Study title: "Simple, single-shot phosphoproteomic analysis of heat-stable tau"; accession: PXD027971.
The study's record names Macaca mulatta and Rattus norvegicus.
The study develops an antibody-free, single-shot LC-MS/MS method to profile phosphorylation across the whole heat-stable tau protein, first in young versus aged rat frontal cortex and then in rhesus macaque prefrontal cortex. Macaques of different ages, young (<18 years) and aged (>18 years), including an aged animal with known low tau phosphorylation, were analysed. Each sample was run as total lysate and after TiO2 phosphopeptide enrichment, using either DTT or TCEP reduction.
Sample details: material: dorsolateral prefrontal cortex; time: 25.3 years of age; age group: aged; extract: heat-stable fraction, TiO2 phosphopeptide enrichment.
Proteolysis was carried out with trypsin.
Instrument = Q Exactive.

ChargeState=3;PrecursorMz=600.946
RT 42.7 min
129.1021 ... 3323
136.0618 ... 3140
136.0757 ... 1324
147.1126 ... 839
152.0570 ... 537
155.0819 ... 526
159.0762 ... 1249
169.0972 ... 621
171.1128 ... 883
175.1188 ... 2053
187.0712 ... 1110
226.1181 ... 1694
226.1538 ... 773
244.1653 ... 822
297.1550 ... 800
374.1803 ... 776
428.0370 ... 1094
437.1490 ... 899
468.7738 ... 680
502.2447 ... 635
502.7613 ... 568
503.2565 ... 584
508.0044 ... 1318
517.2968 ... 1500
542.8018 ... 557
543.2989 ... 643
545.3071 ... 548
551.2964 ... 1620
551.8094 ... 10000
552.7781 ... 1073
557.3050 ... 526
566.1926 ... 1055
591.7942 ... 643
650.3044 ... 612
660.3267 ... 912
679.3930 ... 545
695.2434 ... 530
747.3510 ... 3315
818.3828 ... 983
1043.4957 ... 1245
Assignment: DAATEQAAPQAPASSEEK (0.90)
Chemical formula: C73H117N21O32; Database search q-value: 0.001; Neutral mass: 1799.816 Da
Ion assignments:
y(1) 147.1126
y(6) 650.3044
y(7) 747.3510
y(7)++ 374.1803
y(8) 818.3828
y(10) 1043.4957
b(2) 187.0712
y(1)-H2O 129.1021
a(2) 159.0762